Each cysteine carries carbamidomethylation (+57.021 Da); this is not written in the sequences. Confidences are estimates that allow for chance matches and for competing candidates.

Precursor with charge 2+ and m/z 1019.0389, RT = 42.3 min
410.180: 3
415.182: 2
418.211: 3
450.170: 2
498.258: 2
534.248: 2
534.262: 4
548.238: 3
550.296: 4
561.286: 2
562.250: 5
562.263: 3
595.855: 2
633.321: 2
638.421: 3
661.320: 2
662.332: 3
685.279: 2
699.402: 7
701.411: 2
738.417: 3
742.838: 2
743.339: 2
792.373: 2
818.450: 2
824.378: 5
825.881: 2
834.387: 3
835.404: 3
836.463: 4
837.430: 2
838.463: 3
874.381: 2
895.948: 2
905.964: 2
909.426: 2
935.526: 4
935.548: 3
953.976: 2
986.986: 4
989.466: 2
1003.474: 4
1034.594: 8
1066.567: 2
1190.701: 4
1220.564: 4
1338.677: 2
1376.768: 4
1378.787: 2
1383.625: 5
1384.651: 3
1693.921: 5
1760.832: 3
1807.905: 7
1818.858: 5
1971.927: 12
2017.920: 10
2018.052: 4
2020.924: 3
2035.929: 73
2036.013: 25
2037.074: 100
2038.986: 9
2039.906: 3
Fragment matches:
* 699.402 = y6
* 836.463 = y7
* 935.526 = y8
* 1034.594 = y9
* 1190.701 = y11
* 595.855 = y11++
* 1376.768 = y13
* 738.417 = y14++
* 1693.921 = y16
* 415.182 = b4
* 562.250 = b5
* 661.320 = b6
* 1003.474 = b10
* 1338.677 = b13
* 818.450 = y7-H2O
* 838.463 = y16-H2O++
* 953.976 = y18-NH3++
* 633.321 = a6
* 2037.074 = parent
Leading candidate: IDDAFVGEGVVVHPNIVEK (99%)
Modifications: none
Monoisotopic mass: 2036.0579 Da
Error: +2.6 ppm
Matched intensity: 40%
Bonds covered: 9 of 18
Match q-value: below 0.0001
Organism: Chryseobacterium nematophagum
Measured neutral mass: 2036.063 Da

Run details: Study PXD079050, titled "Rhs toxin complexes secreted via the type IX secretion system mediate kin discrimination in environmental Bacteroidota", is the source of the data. This one is from Chryseobacterium nematophagum. Conditions of this sample: material: culture supernatant (secreted proteins); time: overnight culture; extract: TCA precipitation. Proteins were subjected to digestion with trypsin. Spectra were acquired on timsTOF HT.